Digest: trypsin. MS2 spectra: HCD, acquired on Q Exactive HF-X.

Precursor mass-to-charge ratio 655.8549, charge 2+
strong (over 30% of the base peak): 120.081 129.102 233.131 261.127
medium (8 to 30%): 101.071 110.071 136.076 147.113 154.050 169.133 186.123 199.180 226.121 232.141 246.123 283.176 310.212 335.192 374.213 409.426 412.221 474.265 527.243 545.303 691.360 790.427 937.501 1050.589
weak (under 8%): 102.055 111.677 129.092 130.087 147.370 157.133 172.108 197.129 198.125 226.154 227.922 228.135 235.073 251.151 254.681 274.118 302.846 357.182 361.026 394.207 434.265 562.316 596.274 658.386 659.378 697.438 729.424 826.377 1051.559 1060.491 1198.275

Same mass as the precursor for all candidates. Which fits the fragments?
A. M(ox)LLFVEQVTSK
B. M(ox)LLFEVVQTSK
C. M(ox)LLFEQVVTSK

It is A, M(ox)LLFVEQVTSK.

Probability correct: 99%
Fragment annotation: 147.113: y1, 335.192: y3, 434.265: y4, 562.316: y5, 691.360: y6, 790.427: y7, 937.501: y8, 1050.589: y9, 261.127: b2, 374.213: b3, 129.102: y1-H2O, 130.087: y1-NH3, 545.303: y5-NH3, 197.129: b2-CH4SO, 310.212: b3-CH4SO, 233.131: a2, 101.071: imm Q, 102.055: imm E, 120.081: imm F